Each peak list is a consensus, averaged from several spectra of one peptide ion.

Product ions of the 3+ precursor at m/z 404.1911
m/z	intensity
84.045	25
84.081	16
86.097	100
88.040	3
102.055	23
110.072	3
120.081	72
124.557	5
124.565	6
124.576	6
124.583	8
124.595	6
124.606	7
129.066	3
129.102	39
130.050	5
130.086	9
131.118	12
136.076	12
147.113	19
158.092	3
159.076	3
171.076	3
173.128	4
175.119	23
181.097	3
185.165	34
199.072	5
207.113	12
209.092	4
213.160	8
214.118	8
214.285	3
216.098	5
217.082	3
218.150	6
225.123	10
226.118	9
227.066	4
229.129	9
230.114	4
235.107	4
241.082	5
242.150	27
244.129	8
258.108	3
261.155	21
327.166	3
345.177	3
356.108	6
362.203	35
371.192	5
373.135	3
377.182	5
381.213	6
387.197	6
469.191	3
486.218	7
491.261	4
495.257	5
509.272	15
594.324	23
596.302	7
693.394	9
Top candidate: LQEDESFTNK (near certain, 99%)
Elemental formula: C51H79N13O21
Cleavages seen: 8 of 9
Protein: Cysteine synthase A (cysK, P0ABK5)
Position in protein: 284-293
Organism: Escherichia coli
Order not fixed by the main ion series: L1-Q2
Marked peaks: 84.05 [imm E-H2O], 84.08 [imm K-NH3], 86.10 [imm L/I], 88.04 [imm D], 102.06 [imm E], 120.08 [imm F], 129.10 [y1-H2O+], 130.09 [y1-NH3+], 147.11 [y1+], 199.07 [internal ES-H2O], 207.11 [internal SF-CO], 216.10 [internal TN], 217.08 [internal ES], 225.12 [b2-NH3+], 230.11 [internal QE-CO], 235.11 [internal SF], 242.15 [b2+], 244.13 [y2-NH3+], 258.11 [internal QE], 261.16 [y2+], 345.18 [y3-NH3+], 362.20 [y3+], 371.19 [b3+], 373.14 [internal QED], 469.19 [b4-NH3+], 486.22 [b4+], 491.26 [y4-H2O+], 509.27 [y4+], 596.30 [y5+]

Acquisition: The specimen is from Escherichia coli. Peptides were fragmented with HCD.